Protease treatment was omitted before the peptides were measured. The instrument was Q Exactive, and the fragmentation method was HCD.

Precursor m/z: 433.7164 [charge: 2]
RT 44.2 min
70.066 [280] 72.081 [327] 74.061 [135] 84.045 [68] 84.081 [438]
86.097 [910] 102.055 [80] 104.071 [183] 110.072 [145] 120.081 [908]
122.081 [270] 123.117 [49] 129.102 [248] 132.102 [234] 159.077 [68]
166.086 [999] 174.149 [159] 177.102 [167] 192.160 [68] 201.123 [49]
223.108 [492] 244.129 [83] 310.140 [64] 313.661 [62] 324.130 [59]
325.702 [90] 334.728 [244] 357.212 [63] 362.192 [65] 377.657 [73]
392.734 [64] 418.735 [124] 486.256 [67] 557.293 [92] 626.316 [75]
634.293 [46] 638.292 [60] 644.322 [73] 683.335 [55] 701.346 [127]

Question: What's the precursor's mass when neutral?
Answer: That works out to 865.418 Da: (m/z − 1.00728) × 2.

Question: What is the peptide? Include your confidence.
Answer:
1) KDIEASGF (99%)

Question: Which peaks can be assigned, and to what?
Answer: Imm-E-H2O 84.045; Imm-K-NH3 84.081; Imm-L/I 86.097; Imm-E 102.055; Imm-F 120.081; int(AS) 159.077; y1 166.086; y2 223.108; b2 244.129; y3 310.140; b6-H2O 2+ 313.661; b3 357.212; b4 486.256; b5 557.293; b6-H2O 626.316; b6 644.322; b7-H2O 683.335; b7 701.346

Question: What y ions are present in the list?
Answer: y1, y2 and y3.

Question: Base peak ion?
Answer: It is y1 at m/z 166.086: the last residue (F), charge 1+.

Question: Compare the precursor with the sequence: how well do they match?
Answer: Calculation gives m/z 433.7164, hence an error of +0.1 ppm.